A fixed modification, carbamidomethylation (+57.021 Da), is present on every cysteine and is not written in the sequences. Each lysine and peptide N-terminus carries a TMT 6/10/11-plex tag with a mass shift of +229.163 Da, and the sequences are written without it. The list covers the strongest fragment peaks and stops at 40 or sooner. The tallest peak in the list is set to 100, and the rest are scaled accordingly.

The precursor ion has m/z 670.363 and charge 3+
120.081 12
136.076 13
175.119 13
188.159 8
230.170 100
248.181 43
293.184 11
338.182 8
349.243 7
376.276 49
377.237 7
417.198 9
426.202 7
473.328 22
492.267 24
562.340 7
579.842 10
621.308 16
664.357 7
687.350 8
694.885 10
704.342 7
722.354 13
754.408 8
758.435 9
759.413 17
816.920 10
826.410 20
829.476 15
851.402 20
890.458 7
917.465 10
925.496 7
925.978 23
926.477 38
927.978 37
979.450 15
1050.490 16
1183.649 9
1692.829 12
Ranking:
  FDETEQALANERK - 99%
Molecular formula: C81[13C]8H143N21[15N]2O29
Monoisotopic mass: 2008.0631 Da
Protein match: Probable ATP-dependent RNA helicase DDX46 (DDX46, Q7L014)
Location: 780-792
Taxon: Homo sapiens
Precursor neutral mass: 2008.067 Da
Fragment matches: 120.08 = immonium F | 230.17 = cleaved tag | 349.24 = a_1 | 376.28 = y_1 | 377.24 = b_1 | 492.27 = b_2 | 579.84 = y_8++ | 621.31 = b_3 | 664.36 = precursor-H2O+++ | 694.89 = y_10++ | 704.34 = b_4-H2O | 722.35 = b_4 | 758.44 = y_4-NH3 | 759.41 = y_11++ | 816.92 = y_12++ | 829.48 = y_5-NH3 | 851.40 = b_5 | 979.45 = b_6 | 1050.49 = b_7

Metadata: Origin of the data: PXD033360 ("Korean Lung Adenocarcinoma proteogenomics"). Species sampled: Homo sapiens. Conditions of this sample: material: lung tissue; clinical group: never-smoker lung adenocarcinoma without EGFR or ALK alteration; extract: tryptic peptides, high-pH reversed-phase fraction, global proteome; fraction: 23. The digestion used trypsin. These are HCD spectra acquired on Q Exactive.